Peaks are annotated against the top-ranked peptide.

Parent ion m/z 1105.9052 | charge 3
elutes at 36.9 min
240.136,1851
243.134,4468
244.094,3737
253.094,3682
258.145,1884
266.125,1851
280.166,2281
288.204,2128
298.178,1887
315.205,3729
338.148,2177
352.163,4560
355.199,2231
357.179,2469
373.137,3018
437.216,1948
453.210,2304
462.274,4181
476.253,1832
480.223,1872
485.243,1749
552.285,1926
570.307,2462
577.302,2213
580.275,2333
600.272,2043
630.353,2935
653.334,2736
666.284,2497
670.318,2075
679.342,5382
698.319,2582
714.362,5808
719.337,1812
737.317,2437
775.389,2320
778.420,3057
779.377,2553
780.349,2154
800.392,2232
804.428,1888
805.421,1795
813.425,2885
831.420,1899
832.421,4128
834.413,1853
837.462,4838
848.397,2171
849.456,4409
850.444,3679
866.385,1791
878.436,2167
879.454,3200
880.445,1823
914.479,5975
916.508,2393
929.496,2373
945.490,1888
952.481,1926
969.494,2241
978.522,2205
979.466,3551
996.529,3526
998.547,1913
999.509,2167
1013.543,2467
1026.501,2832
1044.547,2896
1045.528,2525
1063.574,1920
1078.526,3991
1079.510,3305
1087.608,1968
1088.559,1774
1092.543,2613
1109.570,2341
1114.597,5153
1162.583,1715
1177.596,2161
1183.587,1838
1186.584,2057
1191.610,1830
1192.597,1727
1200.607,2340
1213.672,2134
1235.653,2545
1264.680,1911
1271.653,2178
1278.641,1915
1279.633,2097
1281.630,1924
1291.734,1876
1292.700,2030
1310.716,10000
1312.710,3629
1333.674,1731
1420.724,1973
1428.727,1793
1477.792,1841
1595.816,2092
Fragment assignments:
y12 1310.72
y8 914.48
y6 714.36
y10 1114.60
int VHD 352.16
b2 243.13
y4 462.27
y3 315.21
y9-NH3 996.53
int ENE 373.14
y7 813.43
b20-H2O++ 1092.54
b3 357.18
y9 1013.54
int TVHD 453.21
y5 577.30
int EAH 338.15
y11 1213.67
y12-H2O 1292.70
int AHEV 437.22
y3-NH3 298.18
ID: LENEETVVLEAHEVQGDIPVTVTVHDFPAK [0.90]
Formula: C147H231N37O50
Theoretical neutral mass: 3314.6671 Da
Bonds covered: 12 of 29
Source protein: Complement C3 (C3, P12387)
Residues: 36-65

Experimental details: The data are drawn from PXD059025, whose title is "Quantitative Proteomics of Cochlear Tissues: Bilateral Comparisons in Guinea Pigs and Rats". Species listed for the study: Rattus norvegicus and Cavia porcellus. Experimental condition: run type: fraction series; material: cochlea (whole tissue); health: healthy; extract: SDS-PAGE in-gel trypsin digest; fraction: gel slice 4. Peptides were produced with trypsin as the protease. The mass spectrometer used was Q Exactive, with HCD as the fragmentation method.